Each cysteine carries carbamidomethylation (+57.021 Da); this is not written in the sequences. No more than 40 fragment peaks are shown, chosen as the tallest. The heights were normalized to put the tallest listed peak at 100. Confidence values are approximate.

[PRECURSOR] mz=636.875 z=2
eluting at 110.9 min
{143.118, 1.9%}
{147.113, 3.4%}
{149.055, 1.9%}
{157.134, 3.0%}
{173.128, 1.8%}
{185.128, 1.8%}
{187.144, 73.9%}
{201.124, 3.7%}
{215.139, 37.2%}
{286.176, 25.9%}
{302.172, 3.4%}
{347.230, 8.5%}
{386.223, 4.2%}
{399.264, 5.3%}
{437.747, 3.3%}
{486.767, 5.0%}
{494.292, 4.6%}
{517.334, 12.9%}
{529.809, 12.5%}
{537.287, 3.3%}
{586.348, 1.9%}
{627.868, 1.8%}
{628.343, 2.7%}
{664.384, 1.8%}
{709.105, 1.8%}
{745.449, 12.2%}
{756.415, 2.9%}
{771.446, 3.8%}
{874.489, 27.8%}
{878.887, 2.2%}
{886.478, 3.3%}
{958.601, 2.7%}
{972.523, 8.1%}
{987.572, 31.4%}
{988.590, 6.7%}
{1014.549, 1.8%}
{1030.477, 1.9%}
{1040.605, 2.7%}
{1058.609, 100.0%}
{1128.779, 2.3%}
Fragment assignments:
147.113  y_1
347.230  y_3
517.334  y_5
745.449  y_6
874.489  y_7
437.747  y_7++
987.572  y_8
494.292  y_8++
1058.609  y_9
529.809  y_9++
586.348  y_10++
215.139  b_2
286.176  b_3
399.264  b_4
756.415  b_6
1040.605  y_9-H2O
187.144  a_2
627.868  prec-H2O++
157.134  int. IA-CO
173.128  int. IS-CO
185.128  int. IA
201.124  int. IS
Best hit: TIALEK(+100.02)GISLK [very high]
Mods: succinylation on K6
Monoisotopic mass: 1271.7337 Da
Explained intensity: 87%
Observed mass: 1271.735 Da
Order taken from the database: G7-I8, S9-L10

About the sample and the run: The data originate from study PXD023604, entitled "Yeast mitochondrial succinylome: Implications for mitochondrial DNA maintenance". Organism(s): Saccharomyces cerevisiae. Experimental condition: material: mitochondria (mitoplasts); genotype: wild type; extract: anti-succinyllysine enrichment. The protease used was trypsin. The instrument was LTQ Orbitrap Elite, and the fragmentation method was HCD.